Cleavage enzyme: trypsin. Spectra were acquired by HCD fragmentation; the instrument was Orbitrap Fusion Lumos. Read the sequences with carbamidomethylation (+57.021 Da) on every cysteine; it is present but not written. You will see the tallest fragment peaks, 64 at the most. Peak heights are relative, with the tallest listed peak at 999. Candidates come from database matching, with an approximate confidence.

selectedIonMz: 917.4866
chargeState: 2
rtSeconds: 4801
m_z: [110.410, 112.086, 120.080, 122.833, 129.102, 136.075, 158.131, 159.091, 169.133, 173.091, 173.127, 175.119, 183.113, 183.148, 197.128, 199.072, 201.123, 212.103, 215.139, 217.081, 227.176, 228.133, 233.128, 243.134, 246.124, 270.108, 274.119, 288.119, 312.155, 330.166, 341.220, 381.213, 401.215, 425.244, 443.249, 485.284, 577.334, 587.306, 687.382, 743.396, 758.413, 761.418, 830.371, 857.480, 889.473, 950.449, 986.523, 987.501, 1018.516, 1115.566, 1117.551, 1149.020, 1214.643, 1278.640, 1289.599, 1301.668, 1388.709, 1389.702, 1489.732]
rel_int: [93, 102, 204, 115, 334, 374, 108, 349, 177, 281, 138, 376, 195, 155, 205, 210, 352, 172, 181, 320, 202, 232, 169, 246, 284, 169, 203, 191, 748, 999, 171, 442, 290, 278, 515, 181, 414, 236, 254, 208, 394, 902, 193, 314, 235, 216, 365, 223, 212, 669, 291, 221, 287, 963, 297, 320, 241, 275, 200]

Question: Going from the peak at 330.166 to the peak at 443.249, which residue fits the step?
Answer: The residue matching the gap of 113.083 is leucine or isoleucine (L/I), residue mass 113.084.

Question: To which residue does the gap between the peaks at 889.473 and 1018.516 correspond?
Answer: It works out to 129.043, which fits glutamate (E) (residue mass 129.043).

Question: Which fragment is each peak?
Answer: 381.213 -> y3+ +YAK, 577.334 -> y5+ +PV, 761.418 -> y7+ +PS, 889.473 -> y9+ +GA, 1018.516 -> y10+ +E, 1278.640 -> y12+ +PY, 201.123 -> b2+ +LS, 330.166 -> b3+ +E, 443.249 -> b4+ +I, 129.102 -> y1-H2O+, 183.113 -> b2-H2O+, 312.155 -> b3-H2O+, 425.244 -> b4-H2O+, 173.127 -> a2+, 136.075 -> immonium Y

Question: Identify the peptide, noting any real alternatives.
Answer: LSEILPYEGAPSPVYAK
Probability correct: 0.99

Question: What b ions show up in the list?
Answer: b2, b3 and b4.

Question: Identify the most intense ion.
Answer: m/z 330.166 represents b3+, namely the first 3 residues (LSE), charge 1+.